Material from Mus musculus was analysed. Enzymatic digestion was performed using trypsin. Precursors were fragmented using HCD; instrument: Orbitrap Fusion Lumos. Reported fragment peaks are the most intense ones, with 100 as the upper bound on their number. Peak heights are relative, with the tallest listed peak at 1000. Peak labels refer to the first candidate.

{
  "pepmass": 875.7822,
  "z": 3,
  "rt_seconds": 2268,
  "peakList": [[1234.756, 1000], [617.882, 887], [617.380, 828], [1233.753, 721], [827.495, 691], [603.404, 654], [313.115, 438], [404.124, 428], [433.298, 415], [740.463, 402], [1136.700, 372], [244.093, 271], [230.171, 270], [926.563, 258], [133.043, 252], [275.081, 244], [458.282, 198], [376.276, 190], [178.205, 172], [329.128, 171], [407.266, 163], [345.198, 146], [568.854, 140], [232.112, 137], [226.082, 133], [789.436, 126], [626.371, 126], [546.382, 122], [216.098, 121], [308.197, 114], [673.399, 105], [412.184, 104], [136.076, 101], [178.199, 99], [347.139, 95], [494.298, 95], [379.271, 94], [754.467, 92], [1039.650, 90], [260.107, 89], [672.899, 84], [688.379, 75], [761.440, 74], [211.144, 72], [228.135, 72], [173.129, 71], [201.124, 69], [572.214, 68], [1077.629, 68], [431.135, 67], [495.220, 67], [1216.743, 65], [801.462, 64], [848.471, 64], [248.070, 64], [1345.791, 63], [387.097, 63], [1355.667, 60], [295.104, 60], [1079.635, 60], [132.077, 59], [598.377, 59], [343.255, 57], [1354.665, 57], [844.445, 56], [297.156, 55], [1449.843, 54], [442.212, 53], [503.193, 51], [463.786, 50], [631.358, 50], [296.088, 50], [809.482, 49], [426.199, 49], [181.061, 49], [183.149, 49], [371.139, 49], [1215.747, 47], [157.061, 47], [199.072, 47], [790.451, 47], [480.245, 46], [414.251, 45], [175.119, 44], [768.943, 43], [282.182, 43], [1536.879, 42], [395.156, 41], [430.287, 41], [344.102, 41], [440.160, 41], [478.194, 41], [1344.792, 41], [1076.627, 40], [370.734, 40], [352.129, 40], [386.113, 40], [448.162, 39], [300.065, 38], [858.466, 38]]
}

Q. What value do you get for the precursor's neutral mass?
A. Neutral mass = 3 × (m/z − 1.00728) = 2624.325 Da.

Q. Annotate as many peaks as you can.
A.
| m/z | ion |
|---|---|
| 376.276 | y1 |
| 433.298 | y2 |
| 546.382 | y3 |
| 603.404 | y4 |
| 740.463 | y5 |
| 370.734 | y5(2+) |
| 827.495 | y6 |
| 414.251 | y6(2+) |
| 926.563 | y7 |
| 463.786 | y7(2+) |
| 1039.650 | y8 |
| 1136.700 | y9 |
| 568.854 | y9(2+) |
| 1233.753 | y10 |
| 617.380 | y10(2+) |
| 244.093 | b2 |
| 404.124 | b3 |
| 503.193 | b4 |
| 809.482 | y6-18 |
| 1215.747 | y10-18 |
| 1344.792 | y11-17 |
| 672.899 | y11-17(2+) |
| 226.082 | b2-18 |
| 386.113 | b3-18 |
| 387.097 | b3-17 |
| 572.214 | b5-18 |
| 216.098 | a2 |
| 173.129 | internal SL-28 |
| 183.149 | internal PL-28 |
| 201.124 | internal SL |
| 211.144 | internal PL |
| 228.135 | internal IN |
| 232.112 | internal C(cam)V-28 |
| 248.070 | internal C(cam)S |
| 260.107 | internal C(cam)V |
| 275.081 | internal NC(cam) |
| 308.197 | internal PPL |
| 329.128 | internal C(cam)VS-18 |
| 347.139 | internal C(cam)VS |
| 407.266 | internal PPLV |
| 494.298 | internal PPLVS |
| 631.358 | internal PPLVSH |
| 133.043 | immonium C(cam) |
| 230.171 | tag ion |
| 617.882 | y10(2+)+i |
| 673.399 | y11-17(2+)+i |
| 1216.743 | y10-18+i |
| 1234.756 | y10+i |
| 1345.791 | y11-17+i |

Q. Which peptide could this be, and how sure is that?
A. NEC(cam)VSLINC(cam)SSQPPLVSHGIGK(tmt)
Confidence: near certain, 99%
Next best: none